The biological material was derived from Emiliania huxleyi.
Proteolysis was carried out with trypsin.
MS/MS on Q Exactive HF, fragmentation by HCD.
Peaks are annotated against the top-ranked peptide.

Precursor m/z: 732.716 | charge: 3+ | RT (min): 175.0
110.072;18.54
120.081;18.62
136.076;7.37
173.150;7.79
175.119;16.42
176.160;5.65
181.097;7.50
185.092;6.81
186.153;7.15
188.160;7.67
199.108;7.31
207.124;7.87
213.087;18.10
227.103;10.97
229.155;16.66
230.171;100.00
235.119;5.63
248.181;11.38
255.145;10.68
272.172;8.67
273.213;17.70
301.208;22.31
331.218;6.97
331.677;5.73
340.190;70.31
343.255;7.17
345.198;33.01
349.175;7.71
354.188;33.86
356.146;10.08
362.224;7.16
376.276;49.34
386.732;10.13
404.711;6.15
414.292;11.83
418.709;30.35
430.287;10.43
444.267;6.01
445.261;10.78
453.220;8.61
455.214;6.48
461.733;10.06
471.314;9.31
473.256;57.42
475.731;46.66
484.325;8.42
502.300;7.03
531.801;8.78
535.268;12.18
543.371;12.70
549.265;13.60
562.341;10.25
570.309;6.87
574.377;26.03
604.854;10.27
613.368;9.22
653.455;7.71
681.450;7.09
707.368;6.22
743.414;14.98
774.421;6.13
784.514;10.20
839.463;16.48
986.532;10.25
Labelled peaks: 110.072 is imm(H); 120.081 is imm(F); 175.119 is y(1); 230.171 is whole tag; 255.145 is y(2)-NH3; 272.172 is y(2); 345.198 is b(1); 354.188 is b(4) 2+; 356.146 is internal PEE; 418.709 is b(5) 2+; 445.261 is a(2); 455.214 is internal PEEV; 473.256 is b(2); 475.731 is b(6) 2+; 484.325 is y(4); 549.265 is b(7) 2+; 570.309 is b(3); 613.368 is y(5); 707.368 is b(4); 839.463 is y(7); 986.532 is y(8)
Possible peptides:
* (tmt)-DQPHENFIFPEEVLPR [0.99]
Elemental formula: C98[13C]4H151N24[15N]O29; Bond coverage: 13 of 15; Protein match: Photosystem II D2 protein (psbD, Q4G395); Order taken from the database: P10-E11, V13-L14